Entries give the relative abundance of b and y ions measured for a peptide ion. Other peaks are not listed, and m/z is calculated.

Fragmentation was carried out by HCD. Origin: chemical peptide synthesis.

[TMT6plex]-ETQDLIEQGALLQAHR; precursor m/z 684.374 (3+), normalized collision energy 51
175.119 | 20 y1
312.178 | 4 y2
359.213 | 19 b1
383.215 | 5 y3
460.260 | 11 b2
511.274 | 4 y4
588.319 | 13 b3
624.358 | 4 y5
703.346 | 100 b4
737.442 | 2 y6
808.479 | 1 y7
816.430 | 12 b5
865.500 | 3 y8
929.514 | 2 b6

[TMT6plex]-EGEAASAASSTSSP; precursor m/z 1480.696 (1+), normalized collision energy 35
359.213 | 28 b1
416.234 | 19 b2
545.277 | 91 b3
616.314 | 89 b4
687.351 | 74 b5
774.383 | 100 b6
845.420 | 78 b7
916.457 | 61 b8
1003.489 | 25 b9
1090.521 | 14 b10
1278.601 | 13 b12

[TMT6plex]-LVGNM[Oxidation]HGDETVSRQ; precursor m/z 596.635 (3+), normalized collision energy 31
147.076 | 8 y1
343.254 | 8 b1
390.210 | 17 y3
442.323 | 17 b2
449.244 | 50 b6^2+
477.755 | 42 b7^2+
489.278 | 17 y4
499.344 | 8 b3
514.741 | 75 y9^2+
535.269 | 42 b8^2+
588.259 | 8 y10^2+
590.326 | 42 y5
599.790 | 25 b9^2+
613.387 | 75 b4
650.314 | 8 b10^2+
719.368 | 33 y6
760.422 | 42 b5
834.395 | 33 y7
891.417 | 100 y8
1028.476 | 17 y9

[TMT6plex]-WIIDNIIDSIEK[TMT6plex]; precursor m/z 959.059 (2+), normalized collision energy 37
376.276 | 54 y1
416.250 | 100 b1
505.318 | 36 y2
529.334 | 68 b2
618.402 | 12 y3
638.353 | 2 y9^2+
642.418 | 27 b3
705.434 | 69 y4
757.445 | 70 b4
820.461 | 30 y5
871.488 | 46 b5
933.545 | 28 y6
984.572 | 28 b6
1046.630 | 9 y7
1097.656 | 11 b7
1160.672 | 25 y8
1212.683 | 25 b8
1275.699 | 18 y9
1299.715 | 7 b9
1388.783 | 16 y10
1412.799 | 3 b10
1501.867 | 11 y11
1541.841 | 4 b11

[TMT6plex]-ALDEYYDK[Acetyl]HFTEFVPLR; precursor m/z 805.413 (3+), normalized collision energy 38
175.119 | 50 y1
301.207 | 14 b1
385.256 | 41 y3
414.291 | 12 b2
484.324 | 11 y4
529.318 | 46 b3
573.309 | 14 y9^2+
631.393 | 27 y5
658.361 | 40 b4
703.843 | 14 b9^2+
760.435 | 24 y6
821.424 | 40 b5
827.901 | 8 b11^2+
861.483 | 76 y7
892.422 | 13 b12^2+
984.488 | 13 b6
1008.551 | 100 y8
1099.515 | 61 b7
1145.610 | 27 y9
1269.620 | 34 b8

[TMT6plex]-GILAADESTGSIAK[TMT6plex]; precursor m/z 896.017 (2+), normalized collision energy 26
287.192 | 15 b1
376.276 | 62 y1
400.276 | 58 b2
447.313 | 56 y2
513.360 | 62 b3
560.397 | 13 y3
584.397 | 61 b4
647.429 | 11 y4
655.434 | 40 b5
704.450 | 28 y5
770.461 | 100 b6
805.498 | 20 y6
892.530 | 37 y7
899.504 | 36 b7
986.536 | 18 b8
1021.573 | 82 y8
1087.583 | 11 b9
1136.600 | 36 y9
1207.637 | 50 y10
1231.637 | 23 b11
1278.674 | 47 y11
1344.721 | 23 b12
1391.758 | 38 y12
1415.758 | 29 b13
1504.842 | 5 y13